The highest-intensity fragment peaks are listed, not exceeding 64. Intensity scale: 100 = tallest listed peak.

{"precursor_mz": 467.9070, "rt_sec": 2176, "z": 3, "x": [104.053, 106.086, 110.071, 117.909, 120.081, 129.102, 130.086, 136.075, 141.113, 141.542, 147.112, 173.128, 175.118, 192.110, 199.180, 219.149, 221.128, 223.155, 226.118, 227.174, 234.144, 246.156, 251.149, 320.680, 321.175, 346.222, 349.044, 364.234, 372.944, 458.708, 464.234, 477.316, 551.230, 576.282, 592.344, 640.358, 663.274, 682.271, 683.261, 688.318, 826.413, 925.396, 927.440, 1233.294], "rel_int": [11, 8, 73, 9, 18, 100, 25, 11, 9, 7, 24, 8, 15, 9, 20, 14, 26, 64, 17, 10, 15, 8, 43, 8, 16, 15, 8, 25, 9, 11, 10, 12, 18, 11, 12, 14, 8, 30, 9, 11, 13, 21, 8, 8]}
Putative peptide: HIIIDKMDDSSK (very strong)
Chemical formula: C59H100N16O21S
Cleavages seen: 9 of 11
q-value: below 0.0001
Protein: YwhD family protein (BATR1942_16725, A0ABN3ZEA0)
Protein positions: 131-142
Species: Bacillus atrophaeus
Order taken from the database: H1-I2
Labelled peaks:
104.053,immonium M
110.071,immonium H
129.102,y1-18
130.086,y1-17
147.112,y1
199.180,int. II-28
223.155,a2
227.174,int. II
234.144,y2
251.149,b2
321.175,y3
346.222,b3-18
364.234,b3
477.316,b4
551.230,y5
576.282,y10^2
592.344,b5
682.271,y6
925.396,y8

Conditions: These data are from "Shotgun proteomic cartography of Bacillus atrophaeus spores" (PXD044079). Sample species: Bacillus atrophaeus ATCC 9372. Sample conditions: strain: ATCC 9372; material: spores; extract: SDS-PAGE single band, trypsin digest. The digestion used trypsin. Source instrument: Q Exactive HF.